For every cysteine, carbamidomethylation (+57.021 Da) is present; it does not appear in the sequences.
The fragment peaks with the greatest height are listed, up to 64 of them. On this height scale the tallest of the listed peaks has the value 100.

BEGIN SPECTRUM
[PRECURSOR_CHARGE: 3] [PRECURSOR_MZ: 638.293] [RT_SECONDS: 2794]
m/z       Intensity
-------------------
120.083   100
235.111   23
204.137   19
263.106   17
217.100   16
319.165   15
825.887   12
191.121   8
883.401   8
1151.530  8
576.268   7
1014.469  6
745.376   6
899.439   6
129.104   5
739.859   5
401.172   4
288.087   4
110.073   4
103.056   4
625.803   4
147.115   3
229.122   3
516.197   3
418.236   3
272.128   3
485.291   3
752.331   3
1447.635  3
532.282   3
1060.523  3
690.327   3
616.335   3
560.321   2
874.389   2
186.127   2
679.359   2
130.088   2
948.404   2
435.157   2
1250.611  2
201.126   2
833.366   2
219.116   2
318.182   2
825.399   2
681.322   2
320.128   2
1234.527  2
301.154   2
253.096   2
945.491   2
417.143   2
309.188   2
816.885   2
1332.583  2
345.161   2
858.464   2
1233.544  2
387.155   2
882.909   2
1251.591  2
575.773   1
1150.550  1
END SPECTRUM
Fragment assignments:
* 147.115 = y1
* 204.137 = y2
* 319.165 = y3
* 418.236 = y4
* 532.282 = y5
* 899.439 = y8
* 1014.469 = y9
* 1151.530 = y10
* 576.268 = y10++
* 625.803 = y11++
* 690.327 = y12++
* 739.859 = y13++
* 825.887 = y15++
* 883.401 = y16++
* 263.106 = b2
* 320.128 = b3
* 435.157 = b4
* 1234.527 = b11
* 129.104 = y1-H2O
* 130.088 = y1-NH3
* 186.127 = y2-H2O
* 301.154 = y3-H2O
* 681.322 = y12-H2O++
* 816.885 = y15-H2O++
* 874.389 = y16-H2O++
* 417.143 = b4-H2O
* 235.111 = a2
* 201.126 = VE-CO internal
* 229.122 = VE internal
* 253.096 = HD internal
* 272.128 = GDV internal
* 288.087 = DGD internal
* 387.155 = DGDV internal
* 401.172 = GDVE internal
* 110.073 = H immonium
* 120.083 = F immonium
Assignment: FDGDVEVHDGYFNVN[Deamidated]GK [very high]
Molecular formula: C85H117N21O30; Share of listed intensity explained: 78%; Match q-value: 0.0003; Protein: Glyceraldehyde-3-phosphate dehydrogenase (gap, A0A2R7ZY66); Residues: 54-70; Protein's organism: Carnobacterium divergens

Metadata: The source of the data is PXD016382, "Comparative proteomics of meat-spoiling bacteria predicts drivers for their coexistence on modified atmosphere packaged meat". Sample conditions: material: bacterial cells; medium: meat simulation medium; time: exponential growth phase. Digested with trypsin. Spectra from Q Exactive HF-X, fragmentation method HCD.